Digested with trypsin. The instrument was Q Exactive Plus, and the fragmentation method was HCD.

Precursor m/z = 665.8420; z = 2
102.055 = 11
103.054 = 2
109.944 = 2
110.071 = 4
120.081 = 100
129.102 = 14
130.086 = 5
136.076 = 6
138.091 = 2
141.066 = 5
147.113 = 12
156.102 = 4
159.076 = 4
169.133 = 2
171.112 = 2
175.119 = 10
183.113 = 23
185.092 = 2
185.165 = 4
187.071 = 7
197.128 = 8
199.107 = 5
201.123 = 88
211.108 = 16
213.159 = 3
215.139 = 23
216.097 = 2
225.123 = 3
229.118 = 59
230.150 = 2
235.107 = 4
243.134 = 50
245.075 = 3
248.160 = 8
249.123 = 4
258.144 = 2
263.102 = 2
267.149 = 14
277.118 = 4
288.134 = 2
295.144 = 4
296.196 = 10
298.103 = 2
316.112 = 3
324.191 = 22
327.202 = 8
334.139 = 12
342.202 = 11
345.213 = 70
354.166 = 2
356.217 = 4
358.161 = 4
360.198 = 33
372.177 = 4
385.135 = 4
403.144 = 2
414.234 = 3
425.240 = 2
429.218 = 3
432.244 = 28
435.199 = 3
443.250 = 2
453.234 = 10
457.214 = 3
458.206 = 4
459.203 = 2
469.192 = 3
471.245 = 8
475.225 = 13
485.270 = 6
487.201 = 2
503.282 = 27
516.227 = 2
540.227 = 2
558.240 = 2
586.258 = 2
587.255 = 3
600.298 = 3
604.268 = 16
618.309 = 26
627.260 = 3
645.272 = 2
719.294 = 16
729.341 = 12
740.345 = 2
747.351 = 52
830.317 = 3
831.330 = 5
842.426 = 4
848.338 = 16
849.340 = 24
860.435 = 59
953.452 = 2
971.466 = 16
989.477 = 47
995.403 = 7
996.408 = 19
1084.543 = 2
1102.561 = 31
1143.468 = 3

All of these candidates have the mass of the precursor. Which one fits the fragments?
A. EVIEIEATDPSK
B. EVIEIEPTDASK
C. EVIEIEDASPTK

Selected: C, EVIEIEDASPTK. b and y ions that find a matching peak: 9 for A, 9 for B and 13 for C.

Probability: 99%
Explained peaks:
- 147.11: y1
- 248.16: y2
- 345.21: y3
- 432.24: y4
- 503.28: y5
- 618.31: y6
- 747.35: y7
- 860.44: y8
- 989.48: y9
- 1102.56: y10
- 229.12: b2
- 342.20: b3
- 471.25: b4
- 129.10: y1-H2O
- 130.09: y1-NH3
- 230.15: y2-H2O
- 327.20: y3-H2O
- 414.23: y4-H2O
- 485.27: y5-H2O
- 600.30: y6-H2O
- 729.34: y7-H2O
- 842.43: y8-H2O
- 971.47: y9-H2O
- 1084.54: y10-H2O
- 211.11: b2-H2O
- 324.19: b3-H2O
- 453.23: b4-H2O
- 102.06: a1
- 201.12: a2
- 443.25: a4
- 141.07: int(AS-H2O)
- 159.08: int(AS)
- 171.11: int(PT-CO)
- 185.09: int(SP)
- 185.17: int(VI-CO)
- 187.07: int(DA)
- 199.11: int(PT)
- 213.16: int(VI)
- 215.14: int(IE-CO)
- 225.12: int(IE-H2O)
- 243.13: int(IE)
- 245.08: int(ED)
- 298.10: int(EDA-H2O)
- 316.11: int(EDA)
- 354.17: int(EIE-H2O)
- 356.22: int(IEI)
- 358.16: int(IED)
- 372.18: int(EIE)
- 403.14: int(EDAS)
- 487.20: int(EIED)